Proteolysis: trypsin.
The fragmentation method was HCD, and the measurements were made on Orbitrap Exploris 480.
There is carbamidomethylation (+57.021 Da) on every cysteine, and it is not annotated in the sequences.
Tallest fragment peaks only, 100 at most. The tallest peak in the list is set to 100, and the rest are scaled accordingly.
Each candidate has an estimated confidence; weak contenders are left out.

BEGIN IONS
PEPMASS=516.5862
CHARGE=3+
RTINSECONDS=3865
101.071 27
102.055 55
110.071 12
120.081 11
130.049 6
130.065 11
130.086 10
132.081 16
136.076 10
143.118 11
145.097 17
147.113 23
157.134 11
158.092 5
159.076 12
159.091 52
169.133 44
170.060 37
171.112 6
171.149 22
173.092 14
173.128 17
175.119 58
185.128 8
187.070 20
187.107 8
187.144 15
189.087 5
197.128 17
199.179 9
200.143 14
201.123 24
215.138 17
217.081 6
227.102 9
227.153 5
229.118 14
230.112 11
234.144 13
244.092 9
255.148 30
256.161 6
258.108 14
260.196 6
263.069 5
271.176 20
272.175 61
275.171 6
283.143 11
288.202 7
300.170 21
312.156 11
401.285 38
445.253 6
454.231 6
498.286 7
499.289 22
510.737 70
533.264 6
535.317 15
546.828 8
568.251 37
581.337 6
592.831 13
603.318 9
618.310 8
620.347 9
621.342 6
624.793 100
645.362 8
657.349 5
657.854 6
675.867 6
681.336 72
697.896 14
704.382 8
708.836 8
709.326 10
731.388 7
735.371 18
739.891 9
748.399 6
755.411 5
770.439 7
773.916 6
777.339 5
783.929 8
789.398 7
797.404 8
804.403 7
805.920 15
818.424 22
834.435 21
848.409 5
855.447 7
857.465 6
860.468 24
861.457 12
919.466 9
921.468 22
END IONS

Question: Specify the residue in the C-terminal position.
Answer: Arginine (R)

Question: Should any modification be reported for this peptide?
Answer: None to report.

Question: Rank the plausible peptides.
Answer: WLIDSRDEATGER
ID confidence: 99%
Could also be: none found

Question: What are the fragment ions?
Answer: [(175.119, "y1"), (533.264, "y5"), (777.339, "y7"), (510.737, "y9++"), (568.251, "y10++"), (624.793, "y11++"), (681.336, "y12++"), (300.170, "b2"), (158.092, "y1-NH3"), (272.175, "a2"), (230.112, "internal-ATG"), (102.055, "E immonium"), (159.091, "W immonium")]